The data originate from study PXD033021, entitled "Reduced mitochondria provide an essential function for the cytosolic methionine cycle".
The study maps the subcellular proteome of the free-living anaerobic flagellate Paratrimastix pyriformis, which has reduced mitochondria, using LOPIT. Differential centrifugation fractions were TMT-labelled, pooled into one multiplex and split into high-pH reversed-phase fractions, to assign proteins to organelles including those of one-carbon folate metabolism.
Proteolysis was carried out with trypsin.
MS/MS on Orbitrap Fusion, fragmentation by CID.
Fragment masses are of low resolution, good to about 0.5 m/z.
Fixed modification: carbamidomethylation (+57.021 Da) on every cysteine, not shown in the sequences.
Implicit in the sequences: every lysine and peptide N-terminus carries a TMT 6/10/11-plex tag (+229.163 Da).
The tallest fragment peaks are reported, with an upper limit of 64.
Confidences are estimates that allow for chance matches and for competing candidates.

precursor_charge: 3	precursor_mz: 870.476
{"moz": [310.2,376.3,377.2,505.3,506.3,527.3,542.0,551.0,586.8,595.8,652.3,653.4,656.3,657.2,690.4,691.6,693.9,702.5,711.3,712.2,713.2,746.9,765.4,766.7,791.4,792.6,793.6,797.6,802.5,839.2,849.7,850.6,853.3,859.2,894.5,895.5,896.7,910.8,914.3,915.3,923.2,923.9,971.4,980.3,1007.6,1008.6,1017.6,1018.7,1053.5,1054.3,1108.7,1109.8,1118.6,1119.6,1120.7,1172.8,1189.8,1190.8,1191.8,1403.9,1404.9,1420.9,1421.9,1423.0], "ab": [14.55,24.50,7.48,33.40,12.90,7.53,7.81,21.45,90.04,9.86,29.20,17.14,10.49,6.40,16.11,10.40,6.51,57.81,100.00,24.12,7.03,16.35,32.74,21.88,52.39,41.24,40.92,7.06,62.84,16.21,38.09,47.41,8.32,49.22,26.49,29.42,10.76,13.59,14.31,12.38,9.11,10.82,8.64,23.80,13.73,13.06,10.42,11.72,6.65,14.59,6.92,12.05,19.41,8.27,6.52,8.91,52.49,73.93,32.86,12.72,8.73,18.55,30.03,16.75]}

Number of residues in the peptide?
The peptide has 19 residues.

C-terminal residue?
The residue is lysine (K).

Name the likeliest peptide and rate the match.
1. AILYTPETAPTNTLELM[+15.9949]EK 0.99

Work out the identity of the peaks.
* 376.3 = y1
* 377.2 = y1 M+1
* 505.3 = y2
* 506.3 = y2 M+1
* 527.3 = b3
* 595.8 = b9++
* 652.3 = y3
* 690.4 = b4
* 711.3 = y10++
* 746.9 = y11++
* 765.4 = y4
* 791.4 = b5
* 849.7 = b14-H2O++
* 894.5 = y5
* 923.2 = b15++
* 1007.6 = y6
* 1017.6 = b7
* 1053.5 = b17++
* 1118.6 = b8
* 1119.6 = b8 M+1

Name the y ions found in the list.
y1, y2, y3, y4, y5, y6, y10 and y11.